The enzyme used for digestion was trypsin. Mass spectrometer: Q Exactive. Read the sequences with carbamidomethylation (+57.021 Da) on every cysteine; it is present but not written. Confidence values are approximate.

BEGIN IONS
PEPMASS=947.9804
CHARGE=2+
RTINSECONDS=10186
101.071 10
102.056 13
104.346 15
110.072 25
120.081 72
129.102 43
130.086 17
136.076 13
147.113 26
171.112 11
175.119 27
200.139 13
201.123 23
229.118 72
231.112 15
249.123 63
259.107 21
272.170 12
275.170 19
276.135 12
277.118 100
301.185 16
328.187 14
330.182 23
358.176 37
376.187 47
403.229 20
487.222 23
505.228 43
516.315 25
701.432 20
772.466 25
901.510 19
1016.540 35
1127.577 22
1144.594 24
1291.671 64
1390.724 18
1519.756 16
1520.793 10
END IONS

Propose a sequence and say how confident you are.
1. EFVEVFQDEAGKLQGAK | near certain, 99%

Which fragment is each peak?
277.118: b2+, 229.118: internal VE, 120.081: imm. F, 1291.671: y12+, 249.123: a2+, 376.187: b3+, 129.102: y1-H2O+, 505.228: b4+, 358.176: b3-H2O+, 1016.540: y10+, 147.113: y1+, 516.315: y5+, 772.466: y8+, 1144.594: y11+, 201.123: y2-NH3+, 487.222: b4-H2O+, 1127.577: y11-NH3+, 259.107: b2-H2O+, 701.432: y7+, 403.229: y4+, 901.510: y9+, 275.170: y3+, 1390.724: y13+, 130.086: y1-NH3+, 1519.756: y14+, 328.187: internal VEV, 102.056: a1+, 200.139: y2-H2O+, 276.135: internal FQ, 101.071: imm. Q

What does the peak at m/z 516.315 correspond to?
The peak at m/z 516.315 is y5+: the last 5 residues (LQGAK), charge 1+.